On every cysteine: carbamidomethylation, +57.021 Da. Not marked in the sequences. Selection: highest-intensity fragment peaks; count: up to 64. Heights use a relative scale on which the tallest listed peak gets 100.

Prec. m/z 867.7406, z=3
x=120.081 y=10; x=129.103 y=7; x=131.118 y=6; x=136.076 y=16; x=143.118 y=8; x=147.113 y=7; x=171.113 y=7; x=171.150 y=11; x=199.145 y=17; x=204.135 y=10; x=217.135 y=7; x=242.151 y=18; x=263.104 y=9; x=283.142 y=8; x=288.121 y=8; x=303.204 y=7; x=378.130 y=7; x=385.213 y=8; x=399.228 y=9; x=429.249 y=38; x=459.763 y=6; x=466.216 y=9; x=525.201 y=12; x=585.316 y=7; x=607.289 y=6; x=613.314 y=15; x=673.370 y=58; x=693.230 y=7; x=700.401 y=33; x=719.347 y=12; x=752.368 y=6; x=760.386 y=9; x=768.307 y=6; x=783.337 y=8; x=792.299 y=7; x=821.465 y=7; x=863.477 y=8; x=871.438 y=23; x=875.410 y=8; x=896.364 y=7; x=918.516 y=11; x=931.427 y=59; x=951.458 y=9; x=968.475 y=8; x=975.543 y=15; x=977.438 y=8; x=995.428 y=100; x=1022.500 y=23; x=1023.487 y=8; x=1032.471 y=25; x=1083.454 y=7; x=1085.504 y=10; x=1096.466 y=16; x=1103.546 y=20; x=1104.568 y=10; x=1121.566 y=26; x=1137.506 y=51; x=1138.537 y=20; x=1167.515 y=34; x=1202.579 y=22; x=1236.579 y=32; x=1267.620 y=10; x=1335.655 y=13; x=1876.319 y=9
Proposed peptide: IQQGWFDFDVVVATPDM[Oxidation]M[Oxidation]GEVGK - very high
Modifications: oxidation on M17 and oxidation on M18; Theoretical neutral mass: 2600.1927 Da; Precursor error: +2.8 ppm; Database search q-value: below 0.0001; Protein: Large ribosomal subunit protein uL1 (rplA, P66091); Neutral mass: 2600.200 Da; Order not shown by the fragments: I1-Q2, Q3-W5, F8-D9, P15-D16, M17-E20
Interpreted peaks:
x=120.081 y=10 = Imm-F; x=129.103 y=7 = y1-H2O; x=131.118 y=6 = ?; x=136.076 y=16 = ?; x=143.118 y=8 = ?; x=147.113 y=7 = y1; x=171.113 y=7 = ?; x=171.150 y=11 = ?; x=199.145 y=17 = ?; x=204.135 y=10 = y2; x=217.135 y=7 = ?; x=242.151 y=18 = b2; x=263.104 y=9 = ?; x=283.142 y=8 = ?; x=288.121 y=8 = ?; x=303.204 y=7 = y3; x=378.130 y=7 = internal DFD; x=385.213 y=8 = ?; x=399.228 y=9 = ?; x=429.249 y=38 = ?; x=459.763 y=6 = ?; x=466.216 y=9 = ?; x=525.201 y=12 = internal FDFD; x=585.316 y=7 = a5; x=607.289 y=6 = ?; x=613.314 y=15 = b5; x=673.370 y=58 = ?; x=693.230 y=7 = internal PDM[Oxidation]M[Oxidation]GE; x=700.401 y=33 = ?; x=719.347 y=12 = y7-CH4SO; x=752.368 y=6 = ?; x=760.386 y=9 = b6; x=768.307 y=6 = ?; x=783.337 y=8 = y7; x=792.299 y=7 = ?; x=821.465 y=7 = ?; x=863.477 y=8 = ?; x=871.438 y=23 = ?; x=875.410 y=8 = b7; x=896.364 y=7 = ?; x=918.516 y=11 = ?; x=931.427 y=59 = y9-CH4SO; x=951.458 y=9 = ?; x=968.475 y=8 = ?; x=975.543 y=15 = ?; x=977.438 y=8 = ?; x=995.428 y=100 = y9; x=1022.500 y=23 = ?; x=1023.487 y=8 = ?; x=1032.471 y=25 = y10-CH4SO; x=1083.454 y=7 = ?; x=1085.504 y=10 = ?; x=1096.466 y=16 = y10; x=1103.546 y=20 = ?; x=1104.568 y=10 = ?; x=1121.566 y=26 = ?; x=1137.506 y=51 = b9; x=1138.537 y=20 = ?; x=1167.515 y=34 = y11; x=1202.579 y=22 = y12-CH4SO; x=1236.579 y=32 = b10; x=1267.620 y=10 = ?; x=1335.655 y=13 = b11; x=1876.319 y=9 = ?

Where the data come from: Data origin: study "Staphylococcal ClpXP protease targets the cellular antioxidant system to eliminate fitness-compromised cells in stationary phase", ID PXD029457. The sample was prepared from Staphylococcus aureus. Proteins were proteolysed with trypsin. The measurements were made on Orbitrap Fusion Lumos.